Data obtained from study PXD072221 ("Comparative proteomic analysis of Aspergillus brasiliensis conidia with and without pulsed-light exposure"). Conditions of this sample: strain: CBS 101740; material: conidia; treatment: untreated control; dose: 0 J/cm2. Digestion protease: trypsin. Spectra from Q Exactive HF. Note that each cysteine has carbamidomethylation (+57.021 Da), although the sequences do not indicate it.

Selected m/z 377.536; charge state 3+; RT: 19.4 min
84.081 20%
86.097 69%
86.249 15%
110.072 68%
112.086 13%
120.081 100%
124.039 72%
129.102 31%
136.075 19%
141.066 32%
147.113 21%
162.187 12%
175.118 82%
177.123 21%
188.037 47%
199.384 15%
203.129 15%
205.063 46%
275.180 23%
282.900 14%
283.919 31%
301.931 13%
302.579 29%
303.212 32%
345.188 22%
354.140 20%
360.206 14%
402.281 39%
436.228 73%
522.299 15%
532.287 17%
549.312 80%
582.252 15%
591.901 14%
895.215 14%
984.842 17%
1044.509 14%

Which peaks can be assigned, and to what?
175.118 = y1 +R, 303.212 = y2 +K, 402.281 = y3 +V, 275.180 = y4^2 +F, 354.140 = b3 +HSE, 582.252 = b5 +LD, 84.081 = imm(K-NH3), 86.097 = imm(L/I), 110.072 = imm(H), 112.086 = imm(R-NH3), 120.081 = imm(F)

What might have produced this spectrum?
HSELDFVKR, 98%

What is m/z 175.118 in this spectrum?
Assignment for m/z 175.118: y1, i.e. the last residue (R), charge 1+.

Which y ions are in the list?
y1, y2, y3 and y4.

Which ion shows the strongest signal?
At m/z 120.081: imm(F), corresponding to the immonium ion of phenylalanine.